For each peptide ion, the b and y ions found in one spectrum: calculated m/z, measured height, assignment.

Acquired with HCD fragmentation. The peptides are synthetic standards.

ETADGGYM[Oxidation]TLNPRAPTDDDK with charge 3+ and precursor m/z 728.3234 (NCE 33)
147.113[42] y1
231.098[35] b2
262.140[100] y2
377.167[32] y3
492.194[10] y4
507.746[50] y9²⁺
564.768[38] y10²⁺
621.310[31] y11²⁺
671.833[58] y12²⁺
690.294[28] y6
745.351[67] y13²⁺
761.331[14] y7
826.883[21] y14²⁺
855.394[27] y15²⁺
883.904[70] y16²⁺
941.418[30] y17²⁺
976.936[15] y18²⁺
1014.485[57] y9
1128.528[28] y10
1241.612[12] y11
1342.660[7] y12

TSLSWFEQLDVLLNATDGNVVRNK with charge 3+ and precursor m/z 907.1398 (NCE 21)
189.087[14] b2
261.156[1] y2
302.171[12] b3
389.203[23] b4
393.733[5] y7²⁺
516.325[2] y4
575.282[8] b5
594.310[3] y11²⁺
650.852[4] y12²⁺
707.394[5] y13²⁺
722.351[5] b6
756.928[2] y14²⁺
786.458[4] y7
814.442[17] y15²⁺
851.393[2] b7
870.984[20] y16²⁺
901.485[50] y8
935.013[25] y17²⁺
999.534[54] y18²⁺
1002.533[2] y9
1073.069[100] y19²⁺
1073.570[83] y10
1166.108[49] y20²⁺
1209.624[61] y21²⁺
1266.166[11] y22²⁺

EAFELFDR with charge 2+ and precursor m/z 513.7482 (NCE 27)
175.119[15] y1
201.087[27] b2
275.653[1] y4²⁺
290.146[25] y2
340.174[1] y5²⁺
348.155[7] b3
413.708[21] y6²⁺
437.214[92] y3
477.198[3] b4
550.298[100] y4
590.282[1] b5
679.341[51] y5
826.409[34] y6
897.446[3] y7

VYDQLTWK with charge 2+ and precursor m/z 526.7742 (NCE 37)
147.113[46] y1
263.139[18] b2
333.192[100] y2
378.166[7] b3
434.240[86] y3
547.324[38] y4
675.382[33] y5
790.409[100] y6
953.473[63] y7

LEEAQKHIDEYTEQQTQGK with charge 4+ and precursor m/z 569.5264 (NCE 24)
204.134[23] y2
243.134[24] b2
345.182[24] y6²⁺
433.241[62] y4
486.568[26] b12³⁺
561.299[100] y5
597.293[21] b10²⁺
678.825[76] b11²⁺
689.358[44] y6
720.336[77] y12²⁺
721.338[39] y18³⁺
729.349[80] b12²⁺
793.870[57] b13²⁺

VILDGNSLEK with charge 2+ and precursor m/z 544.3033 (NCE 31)
147.113[4] y1
213.160[37] b2
276.155[3] y2
326.244[2] b3
389.239[3] y3
438.227[1] y8²⁺
476.271[7] y4
590.314[2] y5
647.336[19] y6
762.363[32] y7
875.447[100] y8
988.531[7] y9